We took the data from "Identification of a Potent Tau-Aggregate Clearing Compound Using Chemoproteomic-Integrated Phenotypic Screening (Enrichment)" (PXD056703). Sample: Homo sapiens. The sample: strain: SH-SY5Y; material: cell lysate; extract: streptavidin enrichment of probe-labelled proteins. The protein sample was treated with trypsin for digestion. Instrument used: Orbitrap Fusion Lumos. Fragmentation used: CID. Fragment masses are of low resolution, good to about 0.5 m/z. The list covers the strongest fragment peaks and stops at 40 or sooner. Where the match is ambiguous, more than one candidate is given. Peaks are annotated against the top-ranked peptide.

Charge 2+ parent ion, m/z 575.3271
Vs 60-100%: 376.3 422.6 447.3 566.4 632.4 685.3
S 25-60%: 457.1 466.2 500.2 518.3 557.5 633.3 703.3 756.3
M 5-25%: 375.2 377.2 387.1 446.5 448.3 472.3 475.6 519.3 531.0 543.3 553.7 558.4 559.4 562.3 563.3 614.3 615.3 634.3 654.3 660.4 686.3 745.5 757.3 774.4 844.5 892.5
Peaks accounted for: 376.3 -> y1, 632.4 -> y3, 745.5 -> y4, 892.5 -> y5, 518.3 -> b4, 774.4 -> b6, 614.3 -> y3-H2O, 387.1 -> b3-H2O, 500.2 -> b4-H2O, 756.3 -> b6-H2O, 566.4 -> precursor-H2O^2, 519.3 -> b4 13C, 633.3 -> y3 13C
Candidate: EQFLQQK(+229.16)
Confidence: 95%
Runners-up: n/a
Molecular formula: C49[13C]4H85N12[15N]O15 | Precursor error: +0.3 ppm | Share of listed intensity explained: 43% | Bonds covered: 4 of 6 | Species: Homo sapiens | Observed mass: 1148.640 Da